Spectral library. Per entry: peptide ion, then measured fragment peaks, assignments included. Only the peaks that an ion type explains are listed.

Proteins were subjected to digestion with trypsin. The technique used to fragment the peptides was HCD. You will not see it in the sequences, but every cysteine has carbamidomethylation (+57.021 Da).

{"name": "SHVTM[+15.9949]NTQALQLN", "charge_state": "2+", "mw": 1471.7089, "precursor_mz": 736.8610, "ms2": [[986.437, 1.00, "b9"], [493.723, 0.70, "b9²⁺"], [246.145, 0.47, "y2"], [449.195, 0.44, "b8-H2O²⁺"], [242.149, 0.29, "internal LQ"], [915.399, 0.26, "b8"], [1209.563, 0.24, "b11-H2O"], [1099.519, 0.24, "b10"], [385.169, 0.23, "b7-H2O²⁺"], [225.098, 0.20, "b2"], [686.292, 0.18, "b6"], [425.216, 0.18, "b4"], [968.423, 0.18, "b9-H2O"], [185.128, 0.17, "internal AL"], [1227.583, 0.17, "b11"], [484.717, 0.17, "b9-H2O²⁺"], [541.753, 0.17, "b10-NH3²⁺"], [356.192, 0.17, "y3-H2O"], [898.380, 0.16, "b8-NH3"], [394.174, 0.16, "b7²⁺"], [313.187, 0.12, "internal QAL"], [229.117, 0.11, "y2-NH3"], [228.134, 0.10, "y2-H2O"]]}
ID confidence: firm

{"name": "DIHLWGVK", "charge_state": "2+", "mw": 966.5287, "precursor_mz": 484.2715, "ms2": [[201.123, 1.00, "a2"], [370.215, 0.62, "y6²⁺"], [147.113, 0.48, "y1"], [366.177, 0.38, "b3"], [739.422, 0.35, "y6"], [489.282, 0.33, "y4"], [602.366, 0.28, "y5"], [722.359, 0.28, "b6"], [251.151, 0.23, "internal IH"], [229.118, 0.16, "b2"], [303.204, 0.15, "y3"], [494.252, 0.15, "internal HLWG"], [223.155, 0.14, "internal IH-CO"], [348.167, 0.14, "b3-H2O"], [479.264, 0.07, "b4"]]}
ID confidence: firm

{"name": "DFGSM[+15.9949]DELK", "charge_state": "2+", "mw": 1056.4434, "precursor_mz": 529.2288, "ms2": [[235.107, 1.00, "a2"], [795.353, 0.42, "y7"], [731.356, 0.38, "y7-CH4SO"], [147.113, 0.22, "y1"], [263.103, 0.12, "b2"], [738.333, 0.09, "y6"], [260.197, 0.08, "y2"], [504.267, 0.07, "y4"], [777.348, 0.04, "y7-H2O"], [674.333, 0.04, "y6-CH4SO"]]}
ID confidence: firm

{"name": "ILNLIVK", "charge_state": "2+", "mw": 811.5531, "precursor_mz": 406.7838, "ms2": [[341.218, 1.00, "b3"], [699.476, 0.77, "y6"], [199.180, 0.75, "a2"], [228.134, 0.75, "internal LN"], [586.391, 0.69, "y5"], [246.181, 0.38, "y2"], [200.139, 0.24, "internal LN-CO"], [359.265, 0.23, "y3"], [227.175, 0.21, "b2"], [147.113, 0.20, "y1"], [454.302, 0.17, "b4"], [440.286, 0.15, "internal NLIV"], [472.347, 0.14, "y4"], [569.366, 0.10, "y5-NH3"], [426.306, 0.09, "a4"], [313.222, 0.06, "a3"], [228.173, 0.05, "y2-H2O"], [213.159, 0.04, "internal IV"], [185.165, 0.04, "internal IV-CO"], [323.207, 0.02, "b3-H2O"], [326.242, 0.01, "internal LIV"], [437.278, 0.01, "b4-NH3"], [682.450, 0.01, "y6-NH3"]]}
ID confidence: firm